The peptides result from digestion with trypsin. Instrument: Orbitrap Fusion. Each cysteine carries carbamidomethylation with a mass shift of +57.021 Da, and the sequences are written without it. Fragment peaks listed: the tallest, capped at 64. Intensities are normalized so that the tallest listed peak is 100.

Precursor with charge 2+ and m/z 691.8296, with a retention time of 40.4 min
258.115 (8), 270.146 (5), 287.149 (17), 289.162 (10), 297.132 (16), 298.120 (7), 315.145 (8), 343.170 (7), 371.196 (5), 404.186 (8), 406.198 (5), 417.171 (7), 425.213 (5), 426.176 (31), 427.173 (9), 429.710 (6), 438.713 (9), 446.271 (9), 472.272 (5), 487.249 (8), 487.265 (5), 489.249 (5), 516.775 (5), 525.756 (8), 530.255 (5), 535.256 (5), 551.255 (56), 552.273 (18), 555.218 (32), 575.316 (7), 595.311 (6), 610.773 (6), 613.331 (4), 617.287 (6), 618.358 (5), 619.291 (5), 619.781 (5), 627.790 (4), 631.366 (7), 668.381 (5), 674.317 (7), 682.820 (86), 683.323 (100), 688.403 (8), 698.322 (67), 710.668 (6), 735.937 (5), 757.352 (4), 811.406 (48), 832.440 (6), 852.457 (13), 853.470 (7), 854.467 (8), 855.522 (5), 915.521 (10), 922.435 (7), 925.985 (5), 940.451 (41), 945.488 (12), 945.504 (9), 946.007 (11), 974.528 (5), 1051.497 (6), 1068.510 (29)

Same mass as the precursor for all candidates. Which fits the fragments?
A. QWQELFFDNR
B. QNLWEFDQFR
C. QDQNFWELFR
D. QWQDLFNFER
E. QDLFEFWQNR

Answer: A, QWQELFFDNR. Matches among the b and y ions: 9 for A, 1 for B, 1 for C, 4 for D and 2 for E.

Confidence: very high
Peak identities: 287.149 = a2, 289.162 = y2, 297.132 = b2-H2O, 298.120 = b2-NH3, 315.145 = b2, 404.186 = y3, 426.176 = b3-NH3, 525.756 = y8-H2O²⁺, 551.255 = y4, 555.218 = b4-NH3, 619.291 = y9-NH3²⁺, 627.790 = y9²⁺, 682.820 = prec-H2O²⁺, 683.323 = prec-NH3²⁺, 698.322 = y5, 811.406 = y6, 922.435 = y7-H2O, 940.451 = y7, 1051.497 = y8-NH3, 1068.510 = y8